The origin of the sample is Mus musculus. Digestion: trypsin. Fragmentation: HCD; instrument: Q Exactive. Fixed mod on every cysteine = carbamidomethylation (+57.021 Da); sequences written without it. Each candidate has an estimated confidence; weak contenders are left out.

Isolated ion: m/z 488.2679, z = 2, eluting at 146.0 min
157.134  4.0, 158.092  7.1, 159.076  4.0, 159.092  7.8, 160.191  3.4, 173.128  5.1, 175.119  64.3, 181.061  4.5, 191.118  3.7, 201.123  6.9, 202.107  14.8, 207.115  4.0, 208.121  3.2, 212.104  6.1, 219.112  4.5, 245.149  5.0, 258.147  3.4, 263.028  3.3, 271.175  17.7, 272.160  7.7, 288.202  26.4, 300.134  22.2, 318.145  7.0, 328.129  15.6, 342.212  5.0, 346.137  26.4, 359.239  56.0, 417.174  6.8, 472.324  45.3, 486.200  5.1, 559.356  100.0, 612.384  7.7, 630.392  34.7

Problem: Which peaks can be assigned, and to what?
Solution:
m/z 175.119: y1
m/z 288.202: y2
m/z 359.239: y3
m/z 472.324: y4
m/z 559.356: y5
m/z 630.392: y6
m/z 346.137: b3
m/z 417.174: b4
m/z 158.092: y1-17
m/z 271.175: y2-17
m/z 342.212: y3-17
m/z 612.384: y6-18
m/z 181.061: b2-18
m/z 328.129: b3-18
m/z 486.200: b5-18
m/z 318.145: a3
m/z 159.076: int. AS
m/z 173.128: int. SL-28
m/z 191.118: int. FA-28
m/z 201.123: int. SL
m/z 219.112: int. FA
m/z 272.160: int. ASL

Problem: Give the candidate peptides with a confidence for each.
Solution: (pyro)-QSFASLALR
Probability: 0.99